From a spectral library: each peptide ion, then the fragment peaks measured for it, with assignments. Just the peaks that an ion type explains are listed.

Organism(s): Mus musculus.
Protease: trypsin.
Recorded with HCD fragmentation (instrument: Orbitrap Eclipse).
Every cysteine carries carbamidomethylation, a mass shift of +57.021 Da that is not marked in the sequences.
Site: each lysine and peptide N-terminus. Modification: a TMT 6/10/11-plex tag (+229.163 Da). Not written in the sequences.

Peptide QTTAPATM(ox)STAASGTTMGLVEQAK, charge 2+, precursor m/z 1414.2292
141.102 5% internal-AP-CO
169.097 9% internal-AP
173.092 2% internal-TA
229.118 2% internal-VE
230.170 100% intact tag
249.090 2% internal-TM(ox)
252.134 10% internal-TAP-H2O
270.145 12% internal-TAP
290.117 4% internal-TMG
302.153 3% internal-MGL
311.135 3% internal-EQA-H2O
329.145 2% internal-EQA
330.234 36% a1
358.229 60% b1
376.276 36% y1
417.180 3% internal-PATM(ox)
431.281 16% a2
441.266 8% b2-H2O
447.313 26% y2
459.276 46% b2
532.329 24% a3
542.313 22% b3-H2O
557.360 2% y3-H2O
558.345 9% y3-NH3
560.324 65% b3
575.371 21% y3
603.366 20% a4
613.350 13% b4-H2O
631.361 57% b4
686.403 4% y4-H2O
700.419 2% a5
704.414 20% y4
728.414 4% b5
771.456 5% a6
799.451 12% b6
803.482 12% y5
872.503 3% a7
882.487 3% b7-H2O
900.498 8% b7
916.566 4% y6
973.586 9% y7
983.536 3% b8-CH4SO
1070.568 2% b9-CH4SO
1104.627 4% y8
1205.673 4% y9
1242.650 2% b11-CH4SO
1363.741 3% y11
Match probability: 99%

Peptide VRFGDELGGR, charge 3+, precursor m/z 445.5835
112.087 7% R-NH3 immonium
120.081 19% F immonium
157.108 2% y1-H2O
158.092 19% y1-NH3
175.119 27% y1
215.114 5% y2-NH3
230.170 100% intact tag
232.140 2% y2
243.173 5% b2++
272.135 9% y3-NH3
289.162 19% y3
301.244 6% a1
302.098 2% internal-GDE
320.124 3% internal-FGD
329.239 9% b1
385.219 2% y4-NH3
402.246 15% y4
402.732 25% b5++
467.253 11% b6++
468.313 16% b2-NH3
513.278 6% y5-H2O
531.288 13% y5
552.306 2% b8++
615.381 4% b3-NH3
646.318 3% y6
672.402 5% b4-NH3
703.336 7% y7
787.429 11% b5-NH3
804.455 2% b5
850.404 8% y8
916.471 3% b6-NH3
989.479 2% y9-NH3
Match probability: 99%

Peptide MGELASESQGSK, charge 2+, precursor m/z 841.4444
187.071 2% internal-GE
199.071 1% internal-SE-H2O
216.098 2% internal-SQ
217.082 1% internal-SE
230.170 100% intact tag
300.155 3% internal-GEL
333.216 12% a1
361.210 10% b1
376.275 14% y1
390.237 2% a2
418.232 10% b2
463.307 5% y2
519.279 17% a3
520.329 10% y3
547.274 36% b3
631.361 2% y4-NH3
632.363 7% a4
648.387 2% y4
660.358 12% b4
703.400 2% a5
731.395 9% b5
735.419 6% y5
790.432 2% a6
800.415 1% b6-H2O
818.426 3% b6
864.461 1% y6
919.474 2% a7
920.478 2% a7 isotope
929.457 1% b7-H2O
947.468 3% b7
951.491 3% y7
1022.530 2% y8
1023.530 2% y8 isotope
Match probability: 99%